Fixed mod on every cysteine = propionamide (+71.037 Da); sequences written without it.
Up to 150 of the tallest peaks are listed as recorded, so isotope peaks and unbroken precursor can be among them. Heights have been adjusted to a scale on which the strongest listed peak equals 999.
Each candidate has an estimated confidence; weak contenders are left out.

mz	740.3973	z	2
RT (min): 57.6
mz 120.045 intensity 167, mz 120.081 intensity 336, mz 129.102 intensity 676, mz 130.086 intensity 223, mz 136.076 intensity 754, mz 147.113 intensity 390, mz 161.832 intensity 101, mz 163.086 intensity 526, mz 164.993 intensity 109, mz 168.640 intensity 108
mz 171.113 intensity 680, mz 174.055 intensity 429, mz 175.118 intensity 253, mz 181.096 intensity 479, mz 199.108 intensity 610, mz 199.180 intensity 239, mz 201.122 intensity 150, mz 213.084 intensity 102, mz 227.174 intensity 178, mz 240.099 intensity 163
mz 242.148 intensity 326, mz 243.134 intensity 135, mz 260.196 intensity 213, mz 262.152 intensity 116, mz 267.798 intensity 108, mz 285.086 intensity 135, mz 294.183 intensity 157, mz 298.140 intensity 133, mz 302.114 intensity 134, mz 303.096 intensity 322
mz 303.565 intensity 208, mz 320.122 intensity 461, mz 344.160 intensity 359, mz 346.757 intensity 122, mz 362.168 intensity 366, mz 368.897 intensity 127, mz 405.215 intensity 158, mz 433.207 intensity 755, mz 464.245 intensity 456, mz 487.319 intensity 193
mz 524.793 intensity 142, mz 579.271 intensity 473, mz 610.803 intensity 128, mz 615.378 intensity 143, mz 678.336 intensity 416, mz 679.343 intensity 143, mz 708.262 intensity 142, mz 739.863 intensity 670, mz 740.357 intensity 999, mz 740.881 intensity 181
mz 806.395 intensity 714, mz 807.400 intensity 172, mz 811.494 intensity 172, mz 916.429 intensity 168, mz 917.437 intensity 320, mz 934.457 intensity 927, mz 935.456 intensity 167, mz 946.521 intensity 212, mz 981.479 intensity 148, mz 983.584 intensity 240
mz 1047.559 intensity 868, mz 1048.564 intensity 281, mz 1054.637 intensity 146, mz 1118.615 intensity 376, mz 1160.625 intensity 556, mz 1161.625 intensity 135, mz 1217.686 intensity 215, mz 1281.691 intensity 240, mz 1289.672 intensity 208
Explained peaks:
147.11: y1+
260.20: y2+
487.32: y4+
615.38: y5+
946.52: y8+
1118.62: y10+
1281.69: y11+
199.11: b2+
362.17: b3+
433.21: b4+
129.10: y1-H2O+
130.09: y1-NH3+
983.58: y9-CH4SO+
1217.69: y11-CH4SO+
181.10: b2-H2O+
344.16: b3-H2O+
171.11: a2+
136.08: imm. Y
Putative peptide: PTYATAM[Oxidation]LQNLLK [99%]
Modified residues: oxidation on M7
Calculated mass: 1478.7803 Da
Precursor error: -0.2 ppm
Intensity explained: 33%
Bond coverage: 8 of 12
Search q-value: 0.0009
Source protein: Unconventional myosin-VI (MYO6, E1BPK6)
Position in protein: 1283-1295
Species: Bos taurus
Measured neutral mass: 1478.780 Da

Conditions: Species: Bos taurus. The sample: strain: German Holstein; material: kidney cortex and medulla; medium: total mixed ration, 15% crude protein. Protease used: trypsin. Mass spectrometer: Q Exactive HF.